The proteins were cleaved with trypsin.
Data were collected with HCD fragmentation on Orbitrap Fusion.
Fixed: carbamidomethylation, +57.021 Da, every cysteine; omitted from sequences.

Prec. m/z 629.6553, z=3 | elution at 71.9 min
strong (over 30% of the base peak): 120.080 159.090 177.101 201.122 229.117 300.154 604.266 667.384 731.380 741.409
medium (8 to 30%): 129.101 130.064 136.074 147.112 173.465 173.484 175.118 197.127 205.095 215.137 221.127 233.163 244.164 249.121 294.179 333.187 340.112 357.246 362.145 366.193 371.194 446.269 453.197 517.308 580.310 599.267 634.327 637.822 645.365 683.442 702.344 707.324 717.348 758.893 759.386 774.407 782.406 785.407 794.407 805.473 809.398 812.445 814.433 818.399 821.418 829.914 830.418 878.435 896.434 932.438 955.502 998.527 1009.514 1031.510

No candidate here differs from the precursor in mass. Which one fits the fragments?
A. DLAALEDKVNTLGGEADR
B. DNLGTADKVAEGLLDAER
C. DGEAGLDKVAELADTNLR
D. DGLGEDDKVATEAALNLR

Candidate A: DLAALEDKVNTLGGEADR.

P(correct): 99%
Annotation: 175.118: y1, 201.122: a2, 229.117: b2, 300.154: b3, 371.194: b4, 580.310: y11++, 604.266: y6, 637.822: y12++, 702.344: y13++, 717.348: y7, 758.893: y14++, 785.407: y15-H2O++, 794.407: y15++, 818.399: y8, 821.418: y16-NH3++, 829.914: y16++, 830.418: y16++ iso1, 932.438: y9, 955.502: b9, 1031.510: y10